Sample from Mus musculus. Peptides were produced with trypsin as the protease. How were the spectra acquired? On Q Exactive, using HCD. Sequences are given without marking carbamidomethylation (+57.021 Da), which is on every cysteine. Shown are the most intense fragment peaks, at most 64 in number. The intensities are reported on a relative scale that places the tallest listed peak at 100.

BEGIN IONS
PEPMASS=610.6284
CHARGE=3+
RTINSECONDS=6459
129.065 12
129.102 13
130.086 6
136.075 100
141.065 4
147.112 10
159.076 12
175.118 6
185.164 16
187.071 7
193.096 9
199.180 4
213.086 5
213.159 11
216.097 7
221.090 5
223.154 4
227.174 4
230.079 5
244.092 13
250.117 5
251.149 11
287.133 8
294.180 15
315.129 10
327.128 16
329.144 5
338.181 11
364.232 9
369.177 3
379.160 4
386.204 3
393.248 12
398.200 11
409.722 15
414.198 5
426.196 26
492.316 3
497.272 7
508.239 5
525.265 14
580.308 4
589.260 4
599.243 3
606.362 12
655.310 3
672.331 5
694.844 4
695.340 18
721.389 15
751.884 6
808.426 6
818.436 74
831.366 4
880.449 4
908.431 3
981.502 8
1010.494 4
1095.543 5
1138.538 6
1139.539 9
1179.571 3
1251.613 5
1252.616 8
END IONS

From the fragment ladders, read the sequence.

The precursor ion (m/z 610.6284, charge 3+) has a neutral mass of 1828.863 Da.

In the y series, reading runs from the C-terminus and begins at water plus a proton (19.018):
y1 147.112: +128.094 = K
y2 294.180: +147.068 = F
y3 393.248: +99.068 = V
y4 492.316: +99.068 = V
y5 606.362: +114.046 = N
y6 721.389: +115.027 = D
y7 818.436: +97.047 = P
y8 981.502: +163.066 = Y
y9 1095.543: +114.041 = N
Whole peptide (MH+) minus the last y ion: 734.33 = a stretch of undetermined residues

b ladder from the N-terminus, baseline proton = 1.007:
b 129.065: +128.058 = a gap consistent with Q, or A + G
b 244.092: +115.027 = maybe D
b 315.129: +71.037 = A
b 414.198: +99.069 = V

From b 414.198, y 1095.543 and the neutral mass: 321.14 = a stretch of undetermined residues

Putting the steps together: <gap 128.058><gap 115.027>AV<gap 321.14>NYPDNVVFK. This is not a full sequence.

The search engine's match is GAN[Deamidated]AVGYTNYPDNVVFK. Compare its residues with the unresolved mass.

128.058 Da is GA, whose residues add up to 128.059.
115.027 Da is N[Deamidated], whose residues add up to 115.027.
321.14 Da is GYT, whose residues add up to 321.132.
Whole peptide: calculated 1828.863 Da, measured 1828.863.

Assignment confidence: 98%
Fragment annotation:
  129.07 b2
  129.10 y1-H2O
  130.09 y1-NH3
  136.08 imm(Y)
  147.11 y1
  159.08 int(AN[Deamidated]-CO)
  187.07 int(AN[Deamidated])
  193.10 int(GY-CO)
  213.09 int(PD)
  216.10 a3
  221.09 int(GY)
  230.08 int(DN)
  244.09 b3
  287.13 a4
  294.18 y2
  315.13 b4
  327.13 int(PDN)
  329.14 int(DNV)
  379.16 int(YTN)
  386.20 a5
  393.25 y3
  409.72 y7(2+)
  414.20 b5
  426.20 int(PDNV)
  492.32 y4
  525.27 int(PDNVV)
  606.36 y5
  672.33 int(PDNVVF)
  721.39 y6
  818.44 y7
  831.37 b9-H2O
  981.50 y8
  1095.54 y9
  1179.57 y10-NH3